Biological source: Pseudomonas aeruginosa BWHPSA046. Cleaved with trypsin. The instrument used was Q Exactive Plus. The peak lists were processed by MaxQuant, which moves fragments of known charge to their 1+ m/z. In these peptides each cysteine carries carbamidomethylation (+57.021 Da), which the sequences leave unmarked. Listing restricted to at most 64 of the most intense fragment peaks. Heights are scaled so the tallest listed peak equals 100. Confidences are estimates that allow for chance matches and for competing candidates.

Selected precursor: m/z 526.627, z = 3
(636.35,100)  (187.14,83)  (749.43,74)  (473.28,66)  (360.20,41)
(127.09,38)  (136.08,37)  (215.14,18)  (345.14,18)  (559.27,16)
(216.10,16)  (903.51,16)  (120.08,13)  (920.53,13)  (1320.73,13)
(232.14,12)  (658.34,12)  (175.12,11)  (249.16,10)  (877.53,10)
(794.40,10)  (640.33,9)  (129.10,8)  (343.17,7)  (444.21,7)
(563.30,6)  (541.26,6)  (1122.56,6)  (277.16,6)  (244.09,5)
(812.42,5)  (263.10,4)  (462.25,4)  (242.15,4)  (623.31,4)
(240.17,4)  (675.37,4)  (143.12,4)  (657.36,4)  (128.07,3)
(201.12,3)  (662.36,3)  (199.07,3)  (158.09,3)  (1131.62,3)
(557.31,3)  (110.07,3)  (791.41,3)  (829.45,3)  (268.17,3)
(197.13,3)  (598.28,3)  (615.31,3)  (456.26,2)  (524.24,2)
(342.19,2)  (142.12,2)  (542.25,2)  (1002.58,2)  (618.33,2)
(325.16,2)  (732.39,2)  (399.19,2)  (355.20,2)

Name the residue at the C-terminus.
That is arginine (R).

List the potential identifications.
  TITNEVK[+43.0058]LYLQGR (0.90)

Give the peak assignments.
- 175.12: y1
- 232.14: y2
- 360.20: y3
- 473.28: y4
- 636.35: y5
- 749.43: y6
- 920.53: y7
- 215.14: b2
- 559.27: b5
- 658.34: b6
- 829.45: b7
- 158.09: y1-NH3
- 342.19: y3-H2O
- 343.17: y3-NH3
- 456.26: y4-NH3
- 903.51: y7-NH3
- 1002.58: y8-NH3
- 1131.62: y9-NH3
- 197.13: b2-H2O
- 541.26: b5-H2O
- 542.25: b5-NH3
- 640.33: b6-H2O
- 187.14: a2
- 216.10: int(TN)
- 242.15: int(LQ)
- 244.09: int(NE)
- 249.16: int(LY-CO)
- 277.16: int(LY)
- 345.14: int(TNE)
- 444.21: int(TNEV)
- 136.08: imm Y